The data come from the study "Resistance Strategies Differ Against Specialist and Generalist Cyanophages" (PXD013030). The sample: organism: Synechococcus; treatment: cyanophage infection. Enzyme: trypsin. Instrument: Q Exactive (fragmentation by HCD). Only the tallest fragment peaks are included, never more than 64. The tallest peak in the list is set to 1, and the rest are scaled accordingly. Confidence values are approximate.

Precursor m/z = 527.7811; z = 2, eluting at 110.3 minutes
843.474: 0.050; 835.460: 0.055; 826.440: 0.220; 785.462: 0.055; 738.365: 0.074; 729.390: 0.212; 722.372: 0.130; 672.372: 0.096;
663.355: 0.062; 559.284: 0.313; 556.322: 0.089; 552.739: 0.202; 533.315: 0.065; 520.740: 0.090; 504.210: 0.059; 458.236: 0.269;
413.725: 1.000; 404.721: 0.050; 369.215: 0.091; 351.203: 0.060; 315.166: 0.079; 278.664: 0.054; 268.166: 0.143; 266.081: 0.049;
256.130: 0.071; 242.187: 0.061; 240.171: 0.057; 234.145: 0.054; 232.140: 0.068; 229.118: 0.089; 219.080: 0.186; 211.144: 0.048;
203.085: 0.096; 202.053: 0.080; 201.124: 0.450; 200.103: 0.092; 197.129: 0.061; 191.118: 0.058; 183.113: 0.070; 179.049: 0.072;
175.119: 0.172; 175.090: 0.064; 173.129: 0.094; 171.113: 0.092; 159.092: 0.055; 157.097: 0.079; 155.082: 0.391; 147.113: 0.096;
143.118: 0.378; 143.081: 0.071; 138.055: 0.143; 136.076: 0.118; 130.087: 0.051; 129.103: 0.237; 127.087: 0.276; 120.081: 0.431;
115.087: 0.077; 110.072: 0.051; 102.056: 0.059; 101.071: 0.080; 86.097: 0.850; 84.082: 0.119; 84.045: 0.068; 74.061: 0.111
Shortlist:
* DLPGITPEGR (confidence 0.99)
Mods: none; Monoisotopic mass: 1053.5455 Da; Mass error: +2.1 ppm; Cleavages seen: 7 of 9; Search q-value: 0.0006; Precursor neutral mass: 1053.548 Da; Order taken from the database: D1-L2, P7-E8
Labelled peaks: [(175.119, "y1+"), (232.140, "y2+"), (458.236, "y4+"), (559.284, "y5+"), (672.372, "y6+"), (729.390, "y7+"), (826.440, "y8+"), (413.725, "y8++"), (229.118, "b2+"), (404.721, "y8-H2O++"), (201.124, "a2+"), (127.087, "int. PG-CO"), (143.118, "int. GI-CO"), (155.082, "int. PG"), (171.113, "int. GI"), (211.144, "int. LP"), (268.166, "int. LPG"), (369.215, "int. PGIT"), (74.061, "immonium T"), (84.045, "immonium E-H2O"), (86.097, "immonium L/I"), (102.056, "immonium E")]